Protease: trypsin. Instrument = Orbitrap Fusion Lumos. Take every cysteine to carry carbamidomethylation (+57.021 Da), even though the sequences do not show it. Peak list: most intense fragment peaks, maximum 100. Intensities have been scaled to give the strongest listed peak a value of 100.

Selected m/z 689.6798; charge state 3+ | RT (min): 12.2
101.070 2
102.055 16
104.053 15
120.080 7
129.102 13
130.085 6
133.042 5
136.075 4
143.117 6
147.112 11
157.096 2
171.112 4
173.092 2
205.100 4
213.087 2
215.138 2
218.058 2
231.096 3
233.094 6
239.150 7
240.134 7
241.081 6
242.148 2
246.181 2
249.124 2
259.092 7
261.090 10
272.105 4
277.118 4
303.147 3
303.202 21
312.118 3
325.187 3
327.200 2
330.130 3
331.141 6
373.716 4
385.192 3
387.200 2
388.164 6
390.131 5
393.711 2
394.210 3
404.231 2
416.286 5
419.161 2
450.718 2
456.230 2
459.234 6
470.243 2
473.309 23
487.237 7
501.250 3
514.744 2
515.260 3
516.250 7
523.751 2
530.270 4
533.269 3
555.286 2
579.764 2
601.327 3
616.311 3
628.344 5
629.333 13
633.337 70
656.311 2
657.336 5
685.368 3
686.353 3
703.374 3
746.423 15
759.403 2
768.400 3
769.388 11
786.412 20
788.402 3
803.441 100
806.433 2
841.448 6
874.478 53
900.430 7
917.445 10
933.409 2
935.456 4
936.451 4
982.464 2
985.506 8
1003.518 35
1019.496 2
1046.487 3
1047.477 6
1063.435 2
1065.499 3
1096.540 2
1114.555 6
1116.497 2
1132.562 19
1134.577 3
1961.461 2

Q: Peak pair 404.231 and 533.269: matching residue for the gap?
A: A gap of 129.038 fits glutamate (E), residue mass 129.043.

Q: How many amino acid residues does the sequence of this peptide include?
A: Length: 19 residues.

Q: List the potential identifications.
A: QKFEIGTMEEAGICGLGVK [firm, 99%]

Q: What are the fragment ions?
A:
| m/z | ion |
|---|---|
| 101.070 | a1 |
| 102.055 | immonium E |
| 104.053 | immonium M |
| 120.080 | b2-H2O^2 |
| 129.102 | y1-H2O |
| 130.085 | y1-NH3 |
| 133.042 | immonium C(cam) |
| 143.117 | internal IG-CO |
| 147.112 | y1 |
| 157.096 | internal GV |
| 171.112 | internal IG |
| 205.100 | internal TM-CO |
| 218.058 | internal CG |
| 231.096 | internal EE-CO |
| 233.094 | internal TM |
| 239.150 | b2-H2O |
| 240.134 | b2-NH3 |
| 241.081 | internal EE-H2O |
| 242.148 | internal AGI |
| 246.181 | y2 |
| 249.124 | internal FE-CO |
| 259.092 | internal EE |
| 261.090 | internal ME |
| 277.118 | internal FE |
| 303.202 | y3 |
| 312.118 | internal EEA-H2O |
| 327.200 | internal GLGV |
| 330.130 | internal EEA |
| 331.141 | internal GIC |
| 373.716 | y7^2 |
| 387.200 | b3-NH3 |
| 388.164 | internal GICG |
| 390.131 | internal MEE |
| 393.711 | b7-H2O^2 |
| 404.231 | b3 |
| 416.286 | y4 |
| 419.161 | internal GTME |
| 459.234 | b8-H2O^2 |
| 473.309 | y5 |
| 515.260 | b4-H2O |
| 516.250 | b4-NH3 |
| 523.751 | b9-H2O^2 |
| 533.269 | b4 |
| 616.311 | y6-NH3 |
| 628.344 | b5-H2O |
| 629.333 | b5-NH3 |
| 633.337 | y6 |
| 685.368 | b6-H2O |
| 686.353 | b6-NH3 |
| 703.374 | b6 |
| 746.423 | y7 |
| 786.412 | b7-H2O |
| 803.441 | y8 |
| 874.478 | y9 |
| 917.445 | b8-H2O |
| 935.456 | b8 |
| 985.506 | y10-H2O |
| 1003.518 | y10 |
| 1046.487 | b9-H2O |
| 1047.477 | b9-NH3 |
| 1114.555 | y11-H2O |
| 1132.562 | y11 |

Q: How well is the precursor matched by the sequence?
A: The theoretical value, m/z 689.6798, yields a relative error of 0.0 ppm.

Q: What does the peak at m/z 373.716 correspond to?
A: mz=373.716; ion=y7^2; description=the last 7 residues (ICGLGVK), charge 2+